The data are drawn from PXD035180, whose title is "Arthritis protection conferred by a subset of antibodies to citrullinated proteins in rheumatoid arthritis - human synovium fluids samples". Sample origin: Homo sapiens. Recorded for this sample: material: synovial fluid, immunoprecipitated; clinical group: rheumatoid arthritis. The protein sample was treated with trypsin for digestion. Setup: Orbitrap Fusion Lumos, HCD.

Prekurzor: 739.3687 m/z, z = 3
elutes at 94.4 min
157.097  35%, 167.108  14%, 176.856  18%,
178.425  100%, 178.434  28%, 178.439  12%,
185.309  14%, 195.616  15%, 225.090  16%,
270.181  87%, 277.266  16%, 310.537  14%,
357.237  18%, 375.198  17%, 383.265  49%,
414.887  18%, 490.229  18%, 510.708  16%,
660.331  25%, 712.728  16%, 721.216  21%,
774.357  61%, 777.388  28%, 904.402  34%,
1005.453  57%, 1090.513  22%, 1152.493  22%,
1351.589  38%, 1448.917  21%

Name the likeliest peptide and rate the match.
(carb)-ILLQGTPVAQM(ox)TEDAVDAER [90%]

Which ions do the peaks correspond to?
375.198 [y3 +AER] | 490.229 [y4 +D] | 660.331 [y6 +AV] | 904.402 [y8 +ED] | 1005.453 [y9 +T] | 1152.493 [y10 +M(ox)] | 1351.589 [y12 +AQ] | 774.357 [y14^2+ +PV] | 157.097 [b1 +(carb)-I] | 270.181 [b2 +L] | 383.265 [b3 +L]

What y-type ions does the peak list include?
y3, y4, y6, y8, y9, y10, y12 and y14.

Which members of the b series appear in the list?
b1, b2 and b3.